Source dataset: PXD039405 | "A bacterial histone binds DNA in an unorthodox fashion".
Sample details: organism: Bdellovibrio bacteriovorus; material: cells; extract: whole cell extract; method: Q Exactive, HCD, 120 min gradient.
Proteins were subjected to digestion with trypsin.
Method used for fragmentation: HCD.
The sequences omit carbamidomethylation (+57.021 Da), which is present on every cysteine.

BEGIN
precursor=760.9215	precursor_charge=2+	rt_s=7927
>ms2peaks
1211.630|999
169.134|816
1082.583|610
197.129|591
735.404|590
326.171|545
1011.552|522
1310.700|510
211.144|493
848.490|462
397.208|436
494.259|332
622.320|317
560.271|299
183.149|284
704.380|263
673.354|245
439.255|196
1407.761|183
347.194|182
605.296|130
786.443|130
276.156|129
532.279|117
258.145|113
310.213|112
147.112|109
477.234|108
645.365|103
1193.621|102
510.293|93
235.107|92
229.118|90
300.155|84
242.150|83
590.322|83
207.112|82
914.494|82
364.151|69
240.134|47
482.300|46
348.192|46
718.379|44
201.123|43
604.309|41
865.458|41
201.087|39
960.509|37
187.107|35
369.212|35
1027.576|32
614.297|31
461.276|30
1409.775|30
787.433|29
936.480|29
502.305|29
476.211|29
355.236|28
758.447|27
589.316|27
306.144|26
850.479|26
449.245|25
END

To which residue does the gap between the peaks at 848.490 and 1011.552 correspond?
They sit 163.062 apart, and that matches tyrosine (Y) (residue mass 163.063).

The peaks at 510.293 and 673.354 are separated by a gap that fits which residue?
A difference of 163.061 is observed; it matches tyrosine (Y), residue mass 163.063.

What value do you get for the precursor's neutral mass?
1519.828 Da; that is (m/z − 1.00728) times 2.

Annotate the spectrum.
147.11 [y1 +K] | 276.16 [y2 +E] | 347.19 [y3 +A] | 494.26 [y4 +F] | 622.32 [y5 +Q] | 735.40 [y6 +L] | 848.49 [y7 +I] | 1011.55 [y8 +Y] | 1082.58 [y9 +A] | 1211.63 [y10 +E] | 1310.70 [y11 +V] | 1407.76 [y12 +P] | 704.38 [y12++] | 211.14 [b2 +IP] | 310.21 [b3 +V] | 439.26 [b4 +E] | 510.29 [b5 +A] | 673.35 [b6 +Y] | 786.44 [b7 +I] | 1027.58 [b9 +LQ] | 258.15 [y2-H2O] | 477.23 [y4-NH3] | 604.31 [y5-H2O] | 605.30 [y5-NH3] | 718.38 [y6-NH3] | 1193.62 [y10-H2O] | 183.15 [a2] | 482.30 [a5] | 645.37 [a6] | 758.45 [a7] | 169.13 [int(PV-CO)] | 197.13 [int(PV)] | 201.09 [int(EA)] | 201.12 [int(VE-CO)] | 207.11 [int(AY-CO)] | 229.12 [int(VE)] | 235.11 [int(AY)] | 242.15 [int(LQ)] | 300.16 [int(VEA)] | 326.17 [int(PVE)] | 348.19 [int(AYI)] | 355.24 [int(ILQ)] | 364.15 [int(EAY)] | 397.21 [int(PVEA)] | 461.28 [int(AYIL)] | 476.21 [int(QFAE)] | 502.31 [int(ILQF)] | 560.27 [int(PVEAY)]

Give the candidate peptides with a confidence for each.
IPVEAYILQFAEK
Probability correct: 99%
Lower-ranked matches: n/a

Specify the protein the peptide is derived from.
HD-GYP domain-containing protein (Bd1762, Q6MM79, Bdellovibrio bacteriovorus), residues 398 to 410.

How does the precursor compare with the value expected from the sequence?
Error in ppm: -0.1 (calculated m/z 760.9216).

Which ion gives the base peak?
That's y10 at m/z 1211.630, in other words the last 10 residues (EAYILQFAEK), charge 1+.

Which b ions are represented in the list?
b2, b3, b4, b5, b6, b7 and b9.